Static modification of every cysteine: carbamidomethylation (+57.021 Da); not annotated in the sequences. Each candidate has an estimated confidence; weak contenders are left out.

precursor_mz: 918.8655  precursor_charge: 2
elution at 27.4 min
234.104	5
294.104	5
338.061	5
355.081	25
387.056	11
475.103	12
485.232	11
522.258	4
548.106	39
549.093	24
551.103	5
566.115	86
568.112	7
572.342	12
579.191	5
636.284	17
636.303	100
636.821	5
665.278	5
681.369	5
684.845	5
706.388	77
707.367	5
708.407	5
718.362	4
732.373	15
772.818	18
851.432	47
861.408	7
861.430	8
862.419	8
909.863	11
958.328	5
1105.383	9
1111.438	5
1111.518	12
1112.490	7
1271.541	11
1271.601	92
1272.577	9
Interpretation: YEESGCSYECGGPITK
Est. probability: 90%
Close rivals: n/a
Calculated mass: 1835.7342 Da
Error: -9.7 ppm
Bond coverage: 6 of 15
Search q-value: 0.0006
Source protein: HTH asnC-type domain-containing protein (NEF87_001996, A0ABY6HQK2)
Annotated peaks: y_14^2+ 772.818, y_11^2+ 636.284, y_7 732.373, y_10 1111.518, y_6 572.342, y_11 1271.541, prec-H2O^2+ 909.863, b_9 1105.383, y_8 M+1 862.419, y_8 861.408, b_8-H2O 958.328

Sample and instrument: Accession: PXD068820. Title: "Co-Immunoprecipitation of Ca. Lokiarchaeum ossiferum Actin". Sample organism: Candidatus Lokiarchaeum ossiferum. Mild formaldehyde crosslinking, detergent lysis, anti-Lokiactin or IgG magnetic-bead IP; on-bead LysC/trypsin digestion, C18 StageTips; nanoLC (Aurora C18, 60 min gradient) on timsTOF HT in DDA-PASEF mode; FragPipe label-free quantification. Sample conditions: material: formaldehyde-crosslinked cell lysate; treatment: anti-Lokiactin antibody pull-down; extract: immunoprecipitation, on-bead digest. The peptides result from digestion with trypsin. The measurements were made on timsTOF HT.